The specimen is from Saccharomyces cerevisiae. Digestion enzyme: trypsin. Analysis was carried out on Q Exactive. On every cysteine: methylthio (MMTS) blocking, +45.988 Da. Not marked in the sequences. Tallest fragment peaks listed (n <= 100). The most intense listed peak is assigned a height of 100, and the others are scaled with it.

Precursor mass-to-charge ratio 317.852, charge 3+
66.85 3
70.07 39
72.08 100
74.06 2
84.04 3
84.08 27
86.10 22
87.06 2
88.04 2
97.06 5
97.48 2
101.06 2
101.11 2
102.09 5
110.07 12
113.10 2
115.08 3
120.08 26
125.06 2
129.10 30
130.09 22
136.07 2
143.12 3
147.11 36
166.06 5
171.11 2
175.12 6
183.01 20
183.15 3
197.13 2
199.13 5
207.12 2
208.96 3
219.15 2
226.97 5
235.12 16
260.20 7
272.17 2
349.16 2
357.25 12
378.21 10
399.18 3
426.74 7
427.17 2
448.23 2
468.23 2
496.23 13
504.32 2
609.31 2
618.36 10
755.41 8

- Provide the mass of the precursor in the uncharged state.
  950.534 Da, i.e. (m/z − 1.00728) × 3.

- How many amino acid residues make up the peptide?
  Residues: 8.

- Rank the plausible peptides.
  VPHNFPLK (99%)

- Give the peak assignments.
  147.11 -> y1; 74.06 -> y1(2+); 260.20 -> y2; 357.25 -> y3; 504.32 -> y4; 618.36 -> y5; 755.41 -> y6; 378.21 -> y6(2+); 426.74 -> y7(2+); 197.13 -> b2; 448.23 -> b4; 129.10 -> y1-18; 130.09 -> y1-17; 207.12 -> int PH-28; 235.12 -> int PH; 349.16 -> int PHN; 399.18 -> int HNF; 496.23 -> int PHNF; 70.07 -> imm(P); 72.08 -> imm(V); 84.08 -> imm(K-17); 86.10 -> imm(L/I); 87.06 -> imm(N); 101.11 -> imm(K); 110.07 -> imm(H); 120.08 -> imm(F)